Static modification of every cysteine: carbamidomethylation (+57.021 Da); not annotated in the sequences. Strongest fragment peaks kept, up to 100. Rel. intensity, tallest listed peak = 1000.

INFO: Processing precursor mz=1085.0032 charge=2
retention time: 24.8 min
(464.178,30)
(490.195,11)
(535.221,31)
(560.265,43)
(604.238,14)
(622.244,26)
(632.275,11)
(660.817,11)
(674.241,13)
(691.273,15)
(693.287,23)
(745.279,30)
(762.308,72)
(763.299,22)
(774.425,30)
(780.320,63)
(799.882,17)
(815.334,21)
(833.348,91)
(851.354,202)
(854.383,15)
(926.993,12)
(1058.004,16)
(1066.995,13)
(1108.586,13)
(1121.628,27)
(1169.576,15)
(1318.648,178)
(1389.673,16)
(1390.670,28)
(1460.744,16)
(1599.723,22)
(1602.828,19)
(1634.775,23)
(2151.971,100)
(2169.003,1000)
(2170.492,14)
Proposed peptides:
  DSNFASSAAPNM[Oxidation]SVTLDQAAR (prob. 90%)
Mods: oxidation on M12; Share of listed intensity explained: 79%; Cleavages seen: 7 of 20; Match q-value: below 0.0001; Observed mass: 2167.992 Da; Order not shown by the fragments: D1-F4, P10-V14, T15-R21
Fragment assignments: [(464.178, "b4+"), (535.221, "b5+"), (604.238, "b6-H2O+"), (622.244, "b6+"), (691.273, "b7-H2O+"), (762.308, "b8-H2O+"), (763.299, "b8-NH3+"), (774.425, "y7+"), (780.320, "b8+"), (833.348, "b9-H2O+"), (851.354, "b9+"), (1318.648, "y12+"), (1389.673, "y13+"), (1460.744, "y14+"), (1634.775, "y16+"), (2169.003, "precursor+")]

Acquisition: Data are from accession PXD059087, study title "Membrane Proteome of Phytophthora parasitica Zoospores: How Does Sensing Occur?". The sample under study is from Phytophthora nicotianae. enzyme=trypsin. Instrument = timsTOF Pro.